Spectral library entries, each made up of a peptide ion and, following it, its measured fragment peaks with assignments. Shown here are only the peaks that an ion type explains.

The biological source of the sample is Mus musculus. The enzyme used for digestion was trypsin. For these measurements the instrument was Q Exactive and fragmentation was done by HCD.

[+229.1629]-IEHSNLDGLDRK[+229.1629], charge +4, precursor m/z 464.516
102.055 4 immonium E
110.071 100 immonium H
202.082 6 internal-SN
230.170 41 whole tag
266.692 17 y2(2+)
305.181 22 b3(2+)
315.259 8 a1
339.691 8 b4-H2O(2+)
343.254 15 b1
348.697 9 b4(2+)
376.275 11 y1
396.713 9 b5-H2O(2+)
397.205 4 b5-NH3(2+)
405.718 6 b5(2+)
409.258 40 y5(2+)
444.301 11 a2
466.771 10 y6(2+)
472.296 63 b2
523.313 8 y7(2+)
571.821 4 y8-NH3(2+)
580.335 9 y8(2+)
581.361 3 a3
609.355 6 b3
623.850 13 y9(2+)
630.375 6 y3-NH3
Probability: 99%

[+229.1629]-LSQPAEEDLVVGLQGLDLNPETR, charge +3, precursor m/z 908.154
101.071 11 immonium Q
102.055 10 immonium E
143.118 11 internal-GL-CO
171.112 7 internal-GL
175.119 27 y1
230.170 21 whole tag
245.076 11 internal-ED
276.166 40 y2
298.139 15 internal-PAE
299.170 9 internal-GLQ
343.253 10 b1
356.108 12 internal-EED-H2O
374.119 11 internal-EED
430.285 12 b2
485.234 16 y4-NH3
502.261 42 y4
530.349 9 a3
542.208 35 internal-PAEED
558.344 100 b3
599.277 8 y5-NH3
616.303 19 y5
726.433 32 b5
729.387 41 y6
844.414 19 y7
855.475 23 b6
957.498 8 y8
1014.519 39 y9
1099.545 82 b8
1125.553 11 y10-NH3
1142.578 10 y10
1212.629 26 b9
1311.696 12 b10
1312.688 29 y12
1411.756 13 y13
Probability: 99%

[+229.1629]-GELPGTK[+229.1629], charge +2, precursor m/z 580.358
230.170 79 whole tag
259.196 4 a1
287.191 12 b1
376.275 37 y1
388.239 23 a2
416.233 85 b2
477.323 8 y2
501.323 26 a3
529.317 51 b3
534.344 9 y3
571.351 4 p-H2O(2+)
613.387 4 y4-H2O
631.396 100 y4
683.391 6 b5
744.480 17 y5
784.441 4 b6
Probability: 99%

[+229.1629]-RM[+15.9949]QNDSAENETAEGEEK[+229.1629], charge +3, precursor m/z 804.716
102.055 17 immonium E
173.092 14 internal-TA
201.087 11 internal-AE
226.082 10 internal-EN-H2O
230.170 61 whole tag
244.092 11 internal-EN
376.275 55 y1
445.720 30 b5(2+)
489.235 8 b6(2+)
505.318 49 y2
589.276 9 b8(2+)
634.359 20 y3
646.297 14 b9(2+)
691.381 100 y4
710.817 11 b10(2+)
711.322 12 b10(2+)+i
752.337 8 b11-H2O(2+)
783.382 17 p-CH4SO(3+)
802.413 15 y5-H2O
820.423 46 y5
826.435 17 b5-CH4SO
891.460 45 y6
992.508 32 y7
1113.548 10 b8-CH4SO
Probability: 99%

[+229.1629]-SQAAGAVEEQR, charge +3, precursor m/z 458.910
101.071 20 immonium Q
158.093 28 y1-NH3
175.119 100 y1
201.123 13 internal-VE-CO
229.118 13 internal-VE
230.170 16 whole tag
286.151 22 y2-NH3
303.178 78 y2
317.202 16 b1
432.220 41 y3
445.261 96 b2
488.303 32 a3
516.298 99 b3
543.251 17 y4-H2O
561.263 79 y4
587.334 44 b4
644.356 96 b5
660.330 45 y5
687.398 17 a6
715.394 40 b6
788.389 46 y7
Probability: 99%

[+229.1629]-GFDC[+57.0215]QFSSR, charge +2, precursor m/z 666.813
101.071 16 immonium Q
112.087 15 immonium R-NH3
120.081 49 immonium F
133.043 15 immonium C(cam)
158.092 27 y1-NH3
175.119 100 y1
230.170 67 whole tag
245.124 15 y2-NH3
287.191 12 b1
434.259 13 b2
549.286 70 b3
709.316 20 b4
784.339 63 y6
809.380 15 a5
837.374 33 b5
Probability: 99%